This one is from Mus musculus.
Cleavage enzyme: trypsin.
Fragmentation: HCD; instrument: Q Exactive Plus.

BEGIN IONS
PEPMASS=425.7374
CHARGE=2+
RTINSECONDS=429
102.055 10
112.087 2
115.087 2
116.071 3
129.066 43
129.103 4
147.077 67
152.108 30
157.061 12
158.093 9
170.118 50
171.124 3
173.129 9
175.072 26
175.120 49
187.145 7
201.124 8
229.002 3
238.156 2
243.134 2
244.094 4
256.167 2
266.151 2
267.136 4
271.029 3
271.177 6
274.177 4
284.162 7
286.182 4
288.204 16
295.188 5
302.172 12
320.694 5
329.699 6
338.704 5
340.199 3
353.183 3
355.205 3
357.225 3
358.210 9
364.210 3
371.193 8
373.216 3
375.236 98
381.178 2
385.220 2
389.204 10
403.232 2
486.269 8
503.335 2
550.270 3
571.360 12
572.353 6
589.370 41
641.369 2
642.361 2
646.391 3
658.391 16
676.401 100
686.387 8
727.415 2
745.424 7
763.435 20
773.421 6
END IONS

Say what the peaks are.
175.120 y1 | 288.204 y2 | 375.236 y3 | 589.370 y4 | 295.188 y4^2 | 676.401 y5 | 338.704 y5^2 | 763.435 y6 | 175.072 b2 | 158.093 y1-17 | 271.177 y2-17 | 357.225 y3-18 | 358.210 y3-17 | 571.360 y4-18 | 286.182 y4-18^2 | 658.391 y5-18 | 329.699 y5-18^2 | 745.424 y6-18 | 373.216 y6-18^2 | 157.061 b2-18 | 244.094 b3-18 | 147.077 a2 | 173.129 int(SL-28) | 201.124 int(SL) | 274.177 int(SK(hib)-28) | 284.162 int(SK(hib)-18) | 302.172 int(SK(hib)) | 371.193 int(SSK(hib)-18) | 389.204 int(SSK(hib)) | 112.087 imm(R-17)

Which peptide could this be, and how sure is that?
SSSK(hib)SLR
Posterior probability: 90%

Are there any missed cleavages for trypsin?
No, none.

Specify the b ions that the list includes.
b2.

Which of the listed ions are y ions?
y1, y2, y3, y4, y5 and y6.

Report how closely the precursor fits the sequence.
Compared with the calculated m/z (425.7351), the error amounts to +5.5 ppm.